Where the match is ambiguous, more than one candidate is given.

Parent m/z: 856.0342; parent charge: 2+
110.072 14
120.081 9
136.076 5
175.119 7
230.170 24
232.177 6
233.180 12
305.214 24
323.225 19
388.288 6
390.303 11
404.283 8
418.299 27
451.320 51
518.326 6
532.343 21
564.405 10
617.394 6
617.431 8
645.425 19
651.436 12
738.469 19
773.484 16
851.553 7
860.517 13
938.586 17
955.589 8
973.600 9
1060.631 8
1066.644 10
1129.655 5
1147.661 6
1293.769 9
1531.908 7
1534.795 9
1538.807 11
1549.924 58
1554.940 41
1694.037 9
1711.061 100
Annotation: y1 +K(tmtpro) = 451.320, y2 +L = 564.405, y3 +S = 651.436, y4 +S = 738.469, y5 +L = 851.553, y6 +S = 938.586, y7 +Q = 1066.644, y9 +NI = 1293.769, b1 +(tmtpro)-L = 418.299, b2 +N = 532.343, b3 +I = 645.425, b4 +Q = 773.484, b5 +S = 860.517, b6 +L = 973.600, b7 +S = 1060.631, b8 +S = 1147.661, b6-H2O = 955.589, b8-H2O = 1129.655, a1 = 390.303, a3 = 617.431, precursor = 1711.061, cleaved tag = 305.214
Matches:
- (tmtpro)-LNIQSLSSLK(tmtpro) | 99%
Mods: a TMTpro tag on the N-terminus and a TMTpro tag on K10
Theoretical neutral mass: 1710.0537 Da
Error: +0.1 ppm
Intensity explained: 61%
Bonds covered: 9 of 9
Taxon: Python bivittatus
Measured neutral mass: 1710.054 Da
Order taken from the database: none

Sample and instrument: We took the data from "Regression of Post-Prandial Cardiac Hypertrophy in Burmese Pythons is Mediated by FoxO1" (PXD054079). The specimen is from Python bivittatus. Sample details: material: heart ventricle tissue; mixed: pooled feeding timepoints (TMT multiplex). The peptides come from proteins digested with trypsin. MS/MS acquired on Q Exactive HF-X. Processing: isotope clusters collapsed and converted to charge 1; other peaks left as measured.